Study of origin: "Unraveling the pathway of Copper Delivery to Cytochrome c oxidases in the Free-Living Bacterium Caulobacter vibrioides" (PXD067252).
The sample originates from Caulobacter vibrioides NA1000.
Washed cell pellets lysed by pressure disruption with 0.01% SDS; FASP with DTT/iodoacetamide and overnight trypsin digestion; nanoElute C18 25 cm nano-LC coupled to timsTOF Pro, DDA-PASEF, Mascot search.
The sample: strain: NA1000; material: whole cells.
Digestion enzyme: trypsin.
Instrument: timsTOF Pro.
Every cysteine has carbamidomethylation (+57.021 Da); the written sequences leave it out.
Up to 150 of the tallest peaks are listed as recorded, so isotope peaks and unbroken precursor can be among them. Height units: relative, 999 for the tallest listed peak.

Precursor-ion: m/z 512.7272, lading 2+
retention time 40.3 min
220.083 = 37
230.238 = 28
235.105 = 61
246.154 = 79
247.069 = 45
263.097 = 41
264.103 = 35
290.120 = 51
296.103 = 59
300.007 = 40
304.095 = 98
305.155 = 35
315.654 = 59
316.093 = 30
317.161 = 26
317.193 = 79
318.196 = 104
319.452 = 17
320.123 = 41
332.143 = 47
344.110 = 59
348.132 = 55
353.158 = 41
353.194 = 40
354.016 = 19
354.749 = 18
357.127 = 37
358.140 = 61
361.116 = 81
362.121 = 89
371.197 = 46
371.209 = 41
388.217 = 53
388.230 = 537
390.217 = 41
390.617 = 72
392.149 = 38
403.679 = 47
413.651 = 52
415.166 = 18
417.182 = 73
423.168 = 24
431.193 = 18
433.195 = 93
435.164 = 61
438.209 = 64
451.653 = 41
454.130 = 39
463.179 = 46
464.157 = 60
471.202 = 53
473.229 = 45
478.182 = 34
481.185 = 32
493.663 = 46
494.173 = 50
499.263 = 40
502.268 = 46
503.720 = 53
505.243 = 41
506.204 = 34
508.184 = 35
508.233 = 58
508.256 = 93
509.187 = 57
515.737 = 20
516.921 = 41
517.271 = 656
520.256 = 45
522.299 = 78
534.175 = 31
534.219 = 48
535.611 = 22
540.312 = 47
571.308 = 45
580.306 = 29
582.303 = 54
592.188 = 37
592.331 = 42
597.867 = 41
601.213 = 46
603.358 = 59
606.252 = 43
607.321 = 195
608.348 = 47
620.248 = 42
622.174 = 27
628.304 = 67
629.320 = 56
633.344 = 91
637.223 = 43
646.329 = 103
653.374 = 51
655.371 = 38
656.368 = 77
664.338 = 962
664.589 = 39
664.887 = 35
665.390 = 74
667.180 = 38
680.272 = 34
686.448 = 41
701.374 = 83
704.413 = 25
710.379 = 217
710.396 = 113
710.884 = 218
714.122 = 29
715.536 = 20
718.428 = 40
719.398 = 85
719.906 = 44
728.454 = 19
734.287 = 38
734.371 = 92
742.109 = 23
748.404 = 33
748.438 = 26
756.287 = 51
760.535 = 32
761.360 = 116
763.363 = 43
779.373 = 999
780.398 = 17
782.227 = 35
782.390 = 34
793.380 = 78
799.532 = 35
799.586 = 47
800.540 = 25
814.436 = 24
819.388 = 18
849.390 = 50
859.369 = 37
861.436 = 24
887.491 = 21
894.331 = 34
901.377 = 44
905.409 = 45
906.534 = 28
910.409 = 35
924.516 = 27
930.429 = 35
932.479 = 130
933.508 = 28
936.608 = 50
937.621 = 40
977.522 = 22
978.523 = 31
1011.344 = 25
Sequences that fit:
* GGMDFEAAAR [0.99]
Chemical formula: C42H65N13O15S; Calculated mass: 1023.4444 Da; Precursor error: -4.4 ppm; Bond coverage: 7 of 9; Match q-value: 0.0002; Neutral mass: 1023.440 Da; Termini: one end was not made by the enzyme
Peak annotations: 246.15 y2; 317.19 y3; 388.23 y4; 517.27 y5; 664.34 y6; 779.37 y7; 910.41 y8; 361.12 b4; 508.18 b5; 637.22 b6; 371.21 y4-NH3; 499.26 y5-H2O; 646.33 y6-H2O; 761.36 y7-H2O; 503.72 precursor-H2O^2+; 304.10 int GMD; 463.18 int DFEA